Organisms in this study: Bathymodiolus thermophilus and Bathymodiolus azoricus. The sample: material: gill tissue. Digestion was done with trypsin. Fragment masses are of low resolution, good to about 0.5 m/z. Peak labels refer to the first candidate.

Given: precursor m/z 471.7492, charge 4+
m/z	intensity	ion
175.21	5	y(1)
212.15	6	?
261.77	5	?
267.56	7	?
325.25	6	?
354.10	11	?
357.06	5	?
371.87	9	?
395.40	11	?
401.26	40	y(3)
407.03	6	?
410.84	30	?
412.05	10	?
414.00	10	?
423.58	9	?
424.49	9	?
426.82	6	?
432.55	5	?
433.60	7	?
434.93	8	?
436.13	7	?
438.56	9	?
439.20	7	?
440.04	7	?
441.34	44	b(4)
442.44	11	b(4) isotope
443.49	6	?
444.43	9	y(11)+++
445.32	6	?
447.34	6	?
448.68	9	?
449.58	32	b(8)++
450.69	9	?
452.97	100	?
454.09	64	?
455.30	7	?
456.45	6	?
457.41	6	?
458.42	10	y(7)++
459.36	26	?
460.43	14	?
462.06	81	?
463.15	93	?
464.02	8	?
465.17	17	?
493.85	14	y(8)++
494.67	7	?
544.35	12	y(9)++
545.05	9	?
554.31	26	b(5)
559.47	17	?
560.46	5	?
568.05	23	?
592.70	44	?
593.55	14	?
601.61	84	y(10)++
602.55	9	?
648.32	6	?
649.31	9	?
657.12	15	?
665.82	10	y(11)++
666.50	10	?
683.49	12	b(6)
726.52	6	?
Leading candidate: RLGNIENTADKDRPER
Assignment confidence: 0.99
Monoisotopic mass: 1882.9609 Da | Error: +3.6 ppm | Share of listed intensity explained: 27% | Cleavages seen: 8 of 15 | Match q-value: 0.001 | Measured neutral mass: 1882.968 Da | Order not fixed by the main ion series: R1-N4, D10-R13, P14-E15